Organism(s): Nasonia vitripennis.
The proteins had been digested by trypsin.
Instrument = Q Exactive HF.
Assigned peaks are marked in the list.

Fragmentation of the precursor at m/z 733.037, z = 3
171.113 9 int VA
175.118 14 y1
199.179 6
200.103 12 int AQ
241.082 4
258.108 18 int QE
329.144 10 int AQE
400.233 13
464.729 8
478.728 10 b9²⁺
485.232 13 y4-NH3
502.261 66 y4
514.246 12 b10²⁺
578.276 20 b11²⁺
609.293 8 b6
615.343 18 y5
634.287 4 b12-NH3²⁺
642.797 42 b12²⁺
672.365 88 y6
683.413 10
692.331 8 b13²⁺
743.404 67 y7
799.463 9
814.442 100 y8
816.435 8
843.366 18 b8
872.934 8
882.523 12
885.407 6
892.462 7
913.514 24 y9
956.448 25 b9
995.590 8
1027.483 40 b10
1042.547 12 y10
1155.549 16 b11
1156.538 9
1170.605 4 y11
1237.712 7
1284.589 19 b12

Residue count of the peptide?
Residue count: 21.

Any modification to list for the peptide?
Yes, specifically oxidation on M8.

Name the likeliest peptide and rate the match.
AAETVHSM(+15.99)IAQEVAAGIPTER
Assignment confidence: confident, 99%

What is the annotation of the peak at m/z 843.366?
At m/z 843.366 the ion is b8, which denotes the first 8 residues (AAETVHSM), charge 1+.

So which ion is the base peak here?
The signal at m/z 814.442 is annotated y8: the last 8 residues (AAGIPTER), charge 1+.

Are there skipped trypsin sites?
None.